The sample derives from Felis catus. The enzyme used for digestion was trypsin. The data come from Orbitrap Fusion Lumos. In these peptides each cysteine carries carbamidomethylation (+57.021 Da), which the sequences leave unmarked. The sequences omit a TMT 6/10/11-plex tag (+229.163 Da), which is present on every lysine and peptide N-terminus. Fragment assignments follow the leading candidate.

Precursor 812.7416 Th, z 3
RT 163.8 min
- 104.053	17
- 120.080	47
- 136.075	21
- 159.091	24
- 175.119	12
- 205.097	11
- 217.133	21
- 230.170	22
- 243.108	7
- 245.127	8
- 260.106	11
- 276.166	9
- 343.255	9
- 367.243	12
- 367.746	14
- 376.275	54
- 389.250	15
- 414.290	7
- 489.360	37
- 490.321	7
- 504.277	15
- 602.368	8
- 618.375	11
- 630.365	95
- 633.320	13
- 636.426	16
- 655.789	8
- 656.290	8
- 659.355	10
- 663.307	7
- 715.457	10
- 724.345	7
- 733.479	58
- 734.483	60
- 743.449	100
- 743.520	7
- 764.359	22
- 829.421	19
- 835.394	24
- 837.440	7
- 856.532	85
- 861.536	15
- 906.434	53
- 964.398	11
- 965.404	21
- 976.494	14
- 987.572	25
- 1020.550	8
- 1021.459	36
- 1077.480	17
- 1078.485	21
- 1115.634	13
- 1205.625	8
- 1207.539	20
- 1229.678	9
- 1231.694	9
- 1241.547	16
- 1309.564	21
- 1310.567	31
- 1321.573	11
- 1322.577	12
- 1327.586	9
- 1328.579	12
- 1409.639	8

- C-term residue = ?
  R, arginine.

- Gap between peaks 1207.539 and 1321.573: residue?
  Between the peaks lies a gap of 114.034, matching asparagine (N), for which the residue mass is 114.043.

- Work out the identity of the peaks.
  - y1 +R, 175.119
- y2 +T, 276.166
- y3 +L, 389.250
- y4 +D, 504.277
- y5 +E, 633.320
- y6 +M, 764.359
- y7 +A, 835.394
- y8 +A, 906.434
- y9 +D, 1021.459
- y10 +W, 1207.539
- y11 +N, 1321.573
- b1 +L, 343.255
- b2 +A, 414.290
- b4 +SE, 630.365
- b5 +I, 743.449
- b6 +L, 856.532
- b7 +M, 987.572
- b8 +Q, 1115.634
- b9 +N, 1229.678
- a4, 602.368
- a5, 715.457
- QN internal, 243.108
- MQ internal, 260.106
- Imm-M, 104.053
- Imm-W, 159.091
- tag ion, 230.170
- y11 13C, 1322.577

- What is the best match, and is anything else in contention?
  LASEILMQNWDAAMEDLTR
Confidence: 99%
Other contenders: none

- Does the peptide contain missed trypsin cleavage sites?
  Count: 0.

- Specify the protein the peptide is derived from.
  Eukaryotic translation initiation factor 3 subunit E (EIF3E, A0ABI7WE45), residues 201 to 219.

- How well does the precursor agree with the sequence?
  Using the theoretical m/z of 812.7415, one obtains an error of +0.1 ppm.